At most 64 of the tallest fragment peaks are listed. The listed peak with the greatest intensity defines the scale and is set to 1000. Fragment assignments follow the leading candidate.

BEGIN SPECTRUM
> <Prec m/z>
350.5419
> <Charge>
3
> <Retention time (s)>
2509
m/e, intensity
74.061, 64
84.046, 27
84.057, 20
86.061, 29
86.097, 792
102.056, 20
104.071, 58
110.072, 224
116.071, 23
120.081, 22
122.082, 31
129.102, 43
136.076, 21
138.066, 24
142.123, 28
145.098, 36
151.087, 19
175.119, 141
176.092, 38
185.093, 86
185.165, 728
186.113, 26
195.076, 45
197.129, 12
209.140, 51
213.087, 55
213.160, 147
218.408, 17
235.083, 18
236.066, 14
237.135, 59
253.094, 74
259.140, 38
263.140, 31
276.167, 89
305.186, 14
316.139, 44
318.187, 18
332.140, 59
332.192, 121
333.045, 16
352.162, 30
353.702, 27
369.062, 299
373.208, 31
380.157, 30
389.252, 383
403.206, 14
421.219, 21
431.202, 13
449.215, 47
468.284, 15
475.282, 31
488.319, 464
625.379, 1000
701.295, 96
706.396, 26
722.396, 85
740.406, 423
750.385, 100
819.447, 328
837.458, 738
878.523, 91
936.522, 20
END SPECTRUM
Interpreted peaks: 74.061: T immonium; 86.097: L/I immonium; 110.072: H immonium; 175.119: y1+; 185.093: internal PD-CO; 185.165: a2+; 197.129: internal VP; 209.140: internal HV-CO; 213.087: internal PD; 213.160: b2+; 237.135: internal HV; 253.094: internal DH; 259.140: y2-NH3+; 276.167: y2+; 352.162: internal DHV; 389.252: y3+; 449.215: internal VPDH; 488.319: y4+; 625.379: y5+; 722.396: y6-H2O+; 740.406: y6+; 819.447: y7-H2O+; 837.458: y7+; 936.522: y8+
First choice: LVPDHVITR (high, 99%)
Monoisotopic mass: 1048.6029 Da | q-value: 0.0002 | Source protein: Adenylate kinase 4, mitochondrial (AK4, P27144) | Organism: Homo sapiens | Observed mass: 1048.604 Da | Order taken from the database: none

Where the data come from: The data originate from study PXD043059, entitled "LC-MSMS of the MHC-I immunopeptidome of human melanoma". The sample was sourced from Homo sapiens. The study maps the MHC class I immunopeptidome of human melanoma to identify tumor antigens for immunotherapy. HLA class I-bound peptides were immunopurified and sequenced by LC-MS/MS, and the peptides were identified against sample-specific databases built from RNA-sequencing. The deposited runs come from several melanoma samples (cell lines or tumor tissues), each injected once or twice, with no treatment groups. The sample: extract: MHC class I immunoprecipitated peptides. A protease was not used on the sample before the peptides were measured. Spectrometer: orbitrap.